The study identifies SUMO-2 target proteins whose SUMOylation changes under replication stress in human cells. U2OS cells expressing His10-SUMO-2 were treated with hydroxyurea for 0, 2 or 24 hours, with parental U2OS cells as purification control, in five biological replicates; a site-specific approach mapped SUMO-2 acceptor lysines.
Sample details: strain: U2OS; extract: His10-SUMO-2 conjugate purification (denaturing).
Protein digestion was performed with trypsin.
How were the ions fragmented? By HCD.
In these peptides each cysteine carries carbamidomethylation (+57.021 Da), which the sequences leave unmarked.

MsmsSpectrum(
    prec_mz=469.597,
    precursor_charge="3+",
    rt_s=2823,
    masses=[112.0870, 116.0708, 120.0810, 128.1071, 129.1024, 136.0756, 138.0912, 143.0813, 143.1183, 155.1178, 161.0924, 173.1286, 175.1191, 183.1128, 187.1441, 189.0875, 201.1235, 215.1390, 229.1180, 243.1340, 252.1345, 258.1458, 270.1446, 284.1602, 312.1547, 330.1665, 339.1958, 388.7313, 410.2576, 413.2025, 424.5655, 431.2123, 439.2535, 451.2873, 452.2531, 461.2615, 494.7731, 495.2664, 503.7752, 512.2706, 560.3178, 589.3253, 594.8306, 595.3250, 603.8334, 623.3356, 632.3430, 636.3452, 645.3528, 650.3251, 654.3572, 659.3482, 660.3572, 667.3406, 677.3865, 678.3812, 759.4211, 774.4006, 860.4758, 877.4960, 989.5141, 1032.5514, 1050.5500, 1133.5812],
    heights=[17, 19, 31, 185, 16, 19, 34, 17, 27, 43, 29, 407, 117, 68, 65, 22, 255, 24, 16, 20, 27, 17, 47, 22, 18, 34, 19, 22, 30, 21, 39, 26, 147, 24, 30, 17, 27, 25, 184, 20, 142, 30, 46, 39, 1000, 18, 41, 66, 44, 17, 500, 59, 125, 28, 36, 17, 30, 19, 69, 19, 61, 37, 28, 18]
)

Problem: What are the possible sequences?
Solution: VTSLETVAQFRR - high

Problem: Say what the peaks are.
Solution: 175.1191 = y1, 677.3865 = y5, 339.1958 = y5^2+, 388.7313 = y6^2+, 877.4960 = y7, 439.2535 = y7^2+, 503.7752 = y8^2+, 560.3178 = y9^2+, 603.8334 = y10^2+, 654.3572 = y11^2+, 201.1235 = b2, 461.2615 = y3-17, 589.3253 = y4-17, 660.3572 = y5-17, 759.4211 = y6-17, 860.4758 = y7-17, 989.5141 = y8-17, 494.7731 = y8-18^2+, 495.2664 = y8-17^2+, 594.8306 = y10-18^2+, 595.3250 = y10-17^2+, 645.3528 = y11-18^2+, 183.1128 = b2-18, 270.1446 = b3-18, 512.2706 = b5-18, 173.1286 = a2, 161.0924 = internal-TS-28, 189.0875 = internal-TS, 215.1390 = internal-LE-28, 243.1340 = internal-LE, 312.1547 = internal-SLE-18, 330.1665 = internal-SLE, 431.2123 = internal-TSLE, 112.0870 = R-17 immonium, 120.0810 = F immonium